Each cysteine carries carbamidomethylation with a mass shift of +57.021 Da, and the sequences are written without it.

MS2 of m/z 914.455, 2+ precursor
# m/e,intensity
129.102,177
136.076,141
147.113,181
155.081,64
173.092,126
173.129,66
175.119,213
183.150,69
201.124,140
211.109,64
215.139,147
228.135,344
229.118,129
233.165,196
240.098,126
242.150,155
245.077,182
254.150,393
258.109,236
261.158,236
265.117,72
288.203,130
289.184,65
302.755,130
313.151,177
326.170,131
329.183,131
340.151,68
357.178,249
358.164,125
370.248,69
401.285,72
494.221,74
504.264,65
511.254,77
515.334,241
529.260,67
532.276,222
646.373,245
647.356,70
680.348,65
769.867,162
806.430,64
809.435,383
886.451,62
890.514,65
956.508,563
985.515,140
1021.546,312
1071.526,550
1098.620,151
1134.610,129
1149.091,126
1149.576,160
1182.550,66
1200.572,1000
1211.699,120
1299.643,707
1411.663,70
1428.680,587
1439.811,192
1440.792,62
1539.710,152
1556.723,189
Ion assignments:
175.119 → y1 +R
288.203 → y2 +I
401.285 → y3 +I
515.334 → y4 +N
646.373 → y5 +M
809.435 → y6 +Y
956.508 → y7 +F
1071.526 → y8 +D
1200.572 → y9 +E
1299.643 → y10 +V
1428.680 → y11 +E
1556.723 → y12 +Q
173.092 → b2 +AT
529.260 → b5 +VQE
1182.550 → b10
1411.663 → y11-NH3
1539.710 → y12-NH3
769.867 → y12-H2O^2
155.081 → b2-H2O
254.150 → b3-H2O
511.254 → b5-H2O
173.129 → internal TV-CO
201.124 → internal TV
211.109 → internal EV-H2O
228.135 → internal VQ
229.118 → internal EV
240.098 → internal QE-H2O
245.077 → internal ED
258.109 → internal QE
329.183 → internal TVQ
357.178 → internal VQE
136.076 → imm(Y)
Suggested sequence: ATVQEVEDFYMNIIR
Confidence in the match: 99%
Monoisotopic mass: 1826.8873 Da
Cleavages seen: 13 of 14
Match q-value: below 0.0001
Source protein: Probable cytochrome P450 6a20 (Cyp6a20, Q9V773)
Species: Drosophila melanogaster
Observed mass: 1826.895 Da
Residues the ladder does not order: A1-T2

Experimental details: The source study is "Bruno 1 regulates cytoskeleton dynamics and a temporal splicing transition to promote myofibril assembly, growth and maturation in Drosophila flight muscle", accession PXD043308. Species: Drosophila melanogaster. Sample conditions: material: flight muscle. The protease here was trypsin. Instrument = Q Exactive HF; fragmentation = HCD.